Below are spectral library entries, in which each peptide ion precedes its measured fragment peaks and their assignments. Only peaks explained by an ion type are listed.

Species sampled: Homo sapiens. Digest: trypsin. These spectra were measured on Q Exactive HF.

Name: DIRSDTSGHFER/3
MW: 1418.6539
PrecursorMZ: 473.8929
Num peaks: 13
110.072 97 Imm-H
120.081 16 Imm-F
175.119 100 y1
201.123 20 a2
294.647 52 y4²⁺
304.161 9 y2
435.547 13 y11³⁺
451.230 78 y3
472.252 12 b4
587.273 19 b5
588.284 10 y4
645.303 13 y5
832.374 29 b8
Chance of being right: 0.99